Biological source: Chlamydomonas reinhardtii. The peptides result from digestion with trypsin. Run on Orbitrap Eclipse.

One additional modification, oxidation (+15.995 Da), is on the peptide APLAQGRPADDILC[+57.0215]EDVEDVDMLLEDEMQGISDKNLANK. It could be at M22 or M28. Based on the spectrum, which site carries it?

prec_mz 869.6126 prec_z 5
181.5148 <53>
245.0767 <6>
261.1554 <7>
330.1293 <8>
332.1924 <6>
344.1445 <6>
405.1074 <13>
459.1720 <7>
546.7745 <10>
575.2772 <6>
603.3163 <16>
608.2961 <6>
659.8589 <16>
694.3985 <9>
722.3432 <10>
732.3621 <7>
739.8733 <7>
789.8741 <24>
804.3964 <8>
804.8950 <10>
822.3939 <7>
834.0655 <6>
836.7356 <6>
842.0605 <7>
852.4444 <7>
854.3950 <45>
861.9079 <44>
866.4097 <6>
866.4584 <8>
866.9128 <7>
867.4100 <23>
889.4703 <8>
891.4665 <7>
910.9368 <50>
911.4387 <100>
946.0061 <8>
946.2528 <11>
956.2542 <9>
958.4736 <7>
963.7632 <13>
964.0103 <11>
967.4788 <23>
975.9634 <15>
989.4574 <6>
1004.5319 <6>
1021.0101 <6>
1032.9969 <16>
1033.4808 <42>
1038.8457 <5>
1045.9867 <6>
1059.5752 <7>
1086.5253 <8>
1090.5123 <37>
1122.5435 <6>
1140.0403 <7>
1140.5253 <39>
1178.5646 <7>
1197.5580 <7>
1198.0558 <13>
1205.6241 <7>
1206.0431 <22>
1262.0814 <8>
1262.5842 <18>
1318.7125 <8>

y14^2 at 789.8741, y15^2 at 854.3950 and y16^2 at 910.9368: consistent with M28, not with M22. Assigned site M28: APLAQGRPADDILC[+57.0215]EDVEDVDMLLEDEM[+15.9949]QGISDKNLANK.

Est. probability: 0.98
Peak assignments: 245.0767 = int ED; 261.1554 = y2; 330.1293 = int DVD; 332.1924 = y3; 344.1445 = int DDI; 405.1074 = int C[+57.0215]ED; 459.1720 = int DVED; 546.7745 = b11^2; 603.3163 = b12^2; 659.8589 = b13^2; 694.3985 = b7; 732.3621 = y13^2; 739.8733 = b14^2; 789.8741 = y14^2; 804.3964 = b15^2; 804.8950 = b15^2 M+1; 822.3939 = y15-CH4SO^2; 854.3950 = y15^2; 861.9079 = b16^2; 889.4703 = y8; 910.9368 = y16^2; 911.4387 = b17^2; 958.4736 = y17-H2O^2; 967.4788 = y17^2; 975.9634 = b18^2; 1032.9969 = y18^2; 1033.4808 = b19^2; 1059.5752 = y10; 1090.5123 = y19^2; 1140.0403 = y20^2; 1140.5253 = b21^2; 1197.5580 = y21^2; 1198.0558 = y21^2 M+1; 1205.6241 = b12; 1206.0431 = b22^2; 1262.0814 = y22^2; 1262.5842 = b23^2; 1318.7125 = b13